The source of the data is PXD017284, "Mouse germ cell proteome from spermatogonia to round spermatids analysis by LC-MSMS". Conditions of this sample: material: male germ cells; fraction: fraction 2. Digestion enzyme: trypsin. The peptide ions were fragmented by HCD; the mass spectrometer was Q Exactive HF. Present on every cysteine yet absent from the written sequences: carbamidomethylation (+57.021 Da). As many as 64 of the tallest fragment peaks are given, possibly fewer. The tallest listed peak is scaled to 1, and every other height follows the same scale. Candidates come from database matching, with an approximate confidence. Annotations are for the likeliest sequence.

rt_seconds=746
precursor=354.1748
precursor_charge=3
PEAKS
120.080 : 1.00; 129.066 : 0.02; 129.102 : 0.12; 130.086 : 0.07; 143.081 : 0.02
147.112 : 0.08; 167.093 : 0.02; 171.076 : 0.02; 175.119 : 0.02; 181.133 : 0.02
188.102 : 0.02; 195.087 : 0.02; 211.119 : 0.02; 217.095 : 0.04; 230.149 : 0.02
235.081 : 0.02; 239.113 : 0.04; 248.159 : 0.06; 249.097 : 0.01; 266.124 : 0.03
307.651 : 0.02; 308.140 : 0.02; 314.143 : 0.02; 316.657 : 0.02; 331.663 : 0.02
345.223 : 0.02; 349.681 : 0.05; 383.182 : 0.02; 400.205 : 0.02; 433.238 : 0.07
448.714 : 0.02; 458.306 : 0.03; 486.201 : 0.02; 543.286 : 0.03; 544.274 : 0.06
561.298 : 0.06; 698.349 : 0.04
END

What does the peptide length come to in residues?
9 residues long.

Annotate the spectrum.
147.11 (y1 +K), 248.16 (y2 +T), 433.24 (y4 +GQ), 561.30 (y5 +Q), 698.35 (y6 +H), 349.68 (y6++), 400.21 (y7++ +T), 129.10 (y1-H2O), 130.09 (y1-NH3), 230.15 (y2-H2O), 543.29 (y5-H2O), 544.27 (y5-NH3), 448.71 (y8-NH3++), 211.12 (int. TH-CO), 239.11 (int. TH), 266.12 (int. HQ), 314.14 (int. QGQ), 120.08 (Imm-F)

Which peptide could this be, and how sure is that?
{"FNTHQGQTK": "secure"}

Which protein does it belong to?
Diphosphomevalonate decarboxylase (Mvd, Q99JF5), residues 292 to 300.

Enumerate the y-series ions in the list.
y1, y2, y4, y5, y6 and y7.